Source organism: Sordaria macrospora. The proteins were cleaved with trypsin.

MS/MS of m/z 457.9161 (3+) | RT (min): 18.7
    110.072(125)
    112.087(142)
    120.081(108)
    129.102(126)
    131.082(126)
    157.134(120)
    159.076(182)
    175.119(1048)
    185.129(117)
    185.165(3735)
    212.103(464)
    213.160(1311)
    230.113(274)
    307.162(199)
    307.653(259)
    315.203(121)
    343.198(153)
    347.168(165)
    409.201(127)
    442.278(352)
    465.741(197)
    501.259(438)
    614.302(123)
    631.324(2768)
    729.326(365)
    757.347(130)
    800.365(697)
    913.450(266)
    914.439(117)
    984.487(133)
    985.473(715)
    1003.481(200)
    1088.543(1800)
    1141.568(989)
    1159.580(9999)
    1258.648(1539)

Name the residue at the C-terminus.
Arginine, R.

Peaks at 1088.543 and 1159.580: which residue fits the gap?
The spacing of 71.037 matches alanine (A), whose residue mass is 71.037.

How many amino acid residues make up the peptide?
13 residues in total.

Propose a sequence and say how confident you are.
LVASALADQRGDR
Chance of being right: 99%
Alternatives: -

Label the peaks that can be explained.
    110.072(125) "unknown"
    112.087(142) "immonium R-NH3"
    120.081(108) "unknown"
    129.102(126) "unknown"
    131.082(126) "internal AS-CO"
    157.134(120) "internal AL-CO"
    159.076(182) "internal AS"
    175.119(1048) "y1"
    185.129(117) "internal AL"
    185.165(3735) "a2"
    212.103(464) "internal ASA-H2O"
    213.160(1311) "b2"
    230.113(274) "internal ASA"
    307.162(199) "y5-H2O++"
    307.653(259) "y5-NH3++"
    315.203(121) "unknown"
    343.198(153) "internal ASAL"
    347.168(165) "y3"
    409.201(127) "y7++"
    442.278(352) "unknown"
    465.741(197) "y8++"
    501.259(438) "y9++"
    614.302(123) "y5-NH3"
    631.324(2768) "y5"
    729.326(365) "y6-NH3"
    757.347(130) "unknown"
    800.365(697) "y7-NH3"
    913.450(266) "y8-NH3"
    914.439(117) "unknown"
    984.487(133) "y9-NH3"
    985.473(715) "unknown"
    1003.481(200) "unknown"
    1088.543(1800) "y10"
    1141.568(989) "y11-H2O"
    1159.580(9999) "y11"
    1258.648(1539) "y12"

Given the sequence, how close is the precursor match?
The computed m/z is 457.9162; the error is therefore -0.1 ppm.

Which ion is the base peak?
At m/z 1159.580 the ion is y11, which denotes the last 11 residues (ASALADQRGDR), charge 1+.

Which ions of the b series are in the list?
b2.